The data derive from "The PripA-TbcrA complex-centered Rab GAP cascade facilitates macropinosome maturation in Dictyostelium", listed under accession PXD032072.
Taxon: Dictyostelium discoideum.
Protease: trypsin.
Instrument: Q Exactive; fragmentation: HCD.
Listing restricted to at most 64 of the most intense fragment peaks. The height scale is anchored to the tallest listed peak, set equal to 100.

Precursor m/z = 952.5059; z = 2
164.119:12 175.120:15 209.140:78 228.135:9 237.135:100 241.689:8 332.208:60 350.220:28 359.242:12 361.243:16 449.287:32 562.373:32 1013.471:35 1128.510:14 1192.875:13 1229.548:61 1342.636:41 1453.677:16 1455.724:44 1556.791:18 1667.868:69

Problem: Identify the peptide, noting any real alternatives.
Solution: HVLVLLTDMSSYADALR (very strong)

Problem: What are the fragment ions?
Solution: y1+ at 175.120, a2+ at 209.140, b2+ at 237.135, b3-H2O+ at 332.208, b3+ at 350.220, y3+ at 359.242, b4+ at 449.287, b5+ at 562.373, y9+ at 1013.471, y10+ at 1128.510, y11+ at 1229.548, y12+ at 1342.636, y13+ at 1455.724, y15+ at 1667.868

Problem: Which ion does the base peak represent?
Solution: Ion: b2+. m/z: 237.135. Corresponds to the first 2 residues (HV), charge 1+.

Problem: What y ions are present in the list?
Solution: y1, y3, y9, y10, y11, y12, y13 and y15.

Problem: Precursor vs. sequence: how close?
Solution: We calculate m/z 952.5009, so the error is +5.2 ppm.

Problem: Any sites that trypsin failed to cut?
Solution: No.